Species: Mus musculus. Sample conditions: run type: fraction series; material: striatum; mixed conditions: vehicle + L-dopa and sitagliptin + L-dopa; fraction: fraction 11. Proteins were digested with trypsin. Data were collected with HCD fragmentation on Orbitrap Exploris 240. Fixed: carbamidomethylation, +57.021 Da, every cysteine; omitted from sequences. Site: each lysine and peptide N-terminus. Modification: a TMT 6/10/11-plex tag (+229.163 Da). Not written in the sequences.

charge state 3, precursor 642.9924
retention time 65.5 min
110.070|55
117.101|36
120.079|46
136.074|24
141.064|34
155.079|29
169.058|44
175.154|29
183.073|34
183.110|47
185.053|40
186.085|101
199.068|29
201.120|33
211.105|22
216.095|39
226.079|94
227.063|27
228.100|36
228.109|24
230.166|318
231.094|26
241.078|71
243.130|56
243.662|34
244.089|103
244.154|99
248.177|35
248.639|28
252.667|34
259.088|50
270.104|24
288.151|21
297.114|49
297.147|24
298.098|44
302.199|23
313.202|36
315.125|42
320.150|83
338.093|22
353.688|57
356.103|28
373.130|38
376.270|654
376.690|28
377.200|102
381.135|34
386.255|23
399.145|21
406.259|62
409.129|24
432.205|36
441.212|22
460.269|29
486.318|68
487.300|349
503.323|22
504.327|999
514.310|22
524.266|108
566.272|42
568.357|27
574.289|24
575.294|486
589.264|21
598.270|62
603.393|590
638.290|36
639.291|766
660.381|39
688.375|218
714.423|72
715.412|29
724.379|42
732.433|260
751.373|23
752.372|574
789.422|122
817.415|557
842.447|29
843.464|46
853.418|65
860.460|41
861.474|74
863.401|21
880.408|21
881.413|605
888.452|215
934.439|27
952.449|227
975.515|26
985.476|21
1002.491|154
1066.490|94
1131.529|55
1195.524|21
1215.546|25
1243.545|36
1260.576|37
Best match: M[Oxidation]FDLEANEEVQK, probability 99%
Calculated mass: 1925.9810 Da; Mass error: -13.3 ppm; Share of listed intensity explained: 83%; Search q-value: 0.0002; Protein: A-type potassium channel modulatory protein DPP6 (Dpp6, Q9Z218); Species: Mus musculus; Neutral mass: 1925.955 Da; Stretches of unproven order: none
Peak identities: 120.079: imm F | 186.085: internal-AN | 216.095: internal-NE-CO | 226.079: internal-NE-H2O | 230.166: intact tag | 231.094: internal-EE-CO | 241.078: internal-EE-H2O | 243.130: internal-LE | 244.089: internal-NE | 244.154: y2-NH3(2+) | 252.667: y2(2+) | 259.088: internal-EE | 297.114: internal-EAN-H2O | 302.199: y3(2+) | 315.125: internal-EAN | 373.130: internal-NEE | 376.270: y1 | 377.200: b1 | 460.269: b2-CH4SO | 486.318: y2-H2O | 487.300: y2-NH3 | 504.327: y2 | 524.266: b2 | 575.294: b3-CH4SO | 603.393: y3 | 639.291: b3 | 688.375: b4-CH4SO | 714.423: y4-H2O | 715.412: y4-NH3 | 724.379: a4 | 732.433: y4 | 752.372: b4 | 817.415: b5-CH4SO | 843.464: y5-H2O | 853.418: a5 | 861.474: y5 | 863.401: b5-H2O | 881.413: b5 | 888.452: b6-CH4SO | 934.439: b6-H2O | 952.449: b6 | 975.515: y6 | 1002.491: b7-CH4SO | 1066.490: b7 | 1131.529: b8-CH4SO | 1195.524: b8 | 1260.576: b9-CH4SO